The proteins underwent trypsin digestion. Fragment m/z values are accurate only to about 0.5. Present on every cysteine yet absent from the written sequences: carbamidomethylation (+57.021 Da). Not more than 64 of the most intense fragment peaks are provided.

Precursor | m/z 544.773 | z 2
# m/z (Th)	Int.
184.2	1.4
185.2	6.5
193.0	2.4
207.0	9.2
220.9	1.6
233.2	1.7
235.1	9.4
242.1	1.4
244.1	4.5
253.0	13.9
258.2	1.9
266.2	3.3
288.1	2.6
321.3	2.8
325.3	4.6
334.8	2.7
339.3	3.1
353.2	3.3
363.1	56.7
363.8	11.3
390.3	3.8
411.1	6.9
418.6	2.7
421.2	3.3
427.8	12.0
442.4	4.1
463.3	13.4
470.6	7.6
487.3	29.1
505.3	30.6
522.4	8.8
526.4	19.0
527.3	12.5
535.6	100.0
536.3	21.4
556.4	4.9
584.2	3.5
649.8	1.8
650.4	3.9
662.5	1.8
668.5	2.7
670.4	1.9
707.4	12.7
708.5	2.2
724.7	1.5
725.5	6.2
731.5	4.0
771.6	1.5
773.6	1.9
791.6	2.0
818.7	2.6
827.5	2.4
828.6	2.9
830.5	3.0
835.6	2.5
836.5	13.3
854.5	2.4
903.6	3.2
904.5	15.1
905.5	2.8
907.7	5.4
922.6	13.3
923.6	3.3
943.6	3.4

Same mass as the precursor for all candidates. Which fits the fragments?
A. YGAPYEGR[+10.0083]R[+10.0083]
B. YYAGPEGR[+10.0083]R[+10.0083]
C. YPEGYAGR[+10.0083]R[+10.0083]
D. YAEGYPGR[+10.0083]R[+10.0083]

Best fit: D
How many b and y ions does each candidate match? 4 for A, 3 for B, 6 for C and 15 for D.

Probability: 99%
Labelled peaks: y1 (185.2); a2 (207.0); b2 (235.1); y5^2+ (334.8); y6^2+ (363.1); y3-H2O (390.3); b4 (421.2); y7^2+ (427.8); y8^2+ (463.3); y4-H2O (487.3); y4 (505.3); precursor-H2O^2+ (535.6); b5 (584.2); y5-H2O (650.4); y5 (668.5); y6-H2O (707.4); y6 (725.5); y7-H2O (836.5); y7 (854.5); b8 (904.5); b8 M+1 (905.5)